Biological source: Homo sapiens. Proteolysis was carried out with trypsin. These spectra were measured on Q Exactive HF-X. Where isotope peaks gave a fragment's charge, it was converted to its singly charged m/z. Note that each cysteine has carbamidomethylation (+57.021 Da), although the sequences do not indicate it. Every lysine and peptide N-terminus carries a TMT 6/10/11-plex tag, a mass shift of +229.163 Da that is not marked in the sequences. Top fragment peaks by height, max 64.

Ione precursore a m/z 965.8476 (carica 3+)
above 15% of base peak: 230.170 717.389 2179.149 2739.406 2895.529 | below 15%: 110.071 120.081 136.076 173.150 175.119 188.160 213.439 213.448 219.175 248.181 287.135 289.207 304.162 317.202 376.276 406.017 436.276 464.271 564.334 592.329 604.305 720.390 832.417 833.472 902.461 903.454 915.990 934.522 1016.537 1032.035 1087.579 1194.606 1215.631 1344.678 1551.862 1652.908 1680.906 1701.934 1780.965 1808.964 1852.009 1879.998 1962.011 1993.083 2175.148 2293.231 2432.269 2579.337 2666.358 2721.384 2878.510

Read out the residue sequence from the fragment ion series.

The precursor at m/z 965.8476 with charge 3+ has a neutral mass of 2894.521 Da.

In the y series, reading runs from the C-terminus and begins at water plus a proton (19.018):
y1 175.119: +156.101 = R
y2 304.162: +129.043 = E
y? 604.305: +300.143 = a gap, left open
y? 717.389: +113.084 = L/I
y? 832.417: +115.028 = D
y? 903.454: +71.037 = A
y? 1016.537: +113.083 = L/I
y? 1087.579: +71.042 = A
y? 1215.631: +128.052 = Q
y? 1344.678: +129.047 = E
y? 1701.934: +357.256 = K(+229.16)
y? 1962.011: +260.077 = possibly E + M (order not shown)
y? 2432.269: +470.258 = a gap, left open
y? 2579.337: +147.068 = F
Step from the final y ion to the whole peptide (MH+): 316.19 = S with the terminal +229.16

b series read N-terminus first; origin at a proton (1.007):
b1 317.202: +316.195 = S with the terminal +229.16
b2 464.271: +147.069 = F
b3 592.329: +128.058 = Q
b4 720.390: +128.061 = Q
b5 833.472: +113.082 = L/I
b6 934.522: +101.050 = T
b8 1194.606: +260.084 = possibly E + M (order not shown)
b9 1551.862: +357.256 = K(+229.16)
b10 1680.906: +129.044 = E
b11 1808.964: +128.058 = Q
b12 1879.998: +71.034 = A
b13 1993.083: +113.085 = L/I
b? 2179.149: +186.066 = possibly W, or A + D, or E + G (order not shown)

Result: SFQQLT<gap 260.084>KEQALADL<gap 300.143>ER, incomplete where a mass is shown. I and L are not distinguished.

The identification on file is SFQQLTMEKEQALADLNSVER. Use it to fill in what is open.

The gap of 260.084 is ME, calculated 260.083.
The gap of 300.143 is NSV, calculated 300.143.
Its calculated mass is 2894.521 Da, and the precursor gives 2894.521.

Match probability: 99%
Fragment assignments: {"parent": 2895.53, "tag ion": 230.17, "y6": 717.39, "b15": 2179.15, "y1": 175.12, "b11": 1808.96, "b12": 1880.00, "b10": 1680.91, "b4": 720.39, "b1": 317.20, "b3": 592.33, "b13": 1993.08, "y13": 1701.93, "b9": 1551.86, "y8": 903.45, "y19": 2432.27, "b5": 833.47, "y12": 1344.68, "y20": 2579.34, "y9": 1016.54, "b6": 934.52, "imm. F": 120.08, "b2": 464.27, "b8": 1194.61, "a11": 1780.97, "y10": 1087.58, "a10": 1652.91, "y7": 832.42, "y11": 1215.63, "y15": 1962.01, "y16++": 1032.04, "y2": 304.16, "a2": 436.28, "y5": 604.31, "y2-NH3": 287.14, "y14++": 915.99, "a1": 289.21, "a12": 1852.01, "a3": 564.33}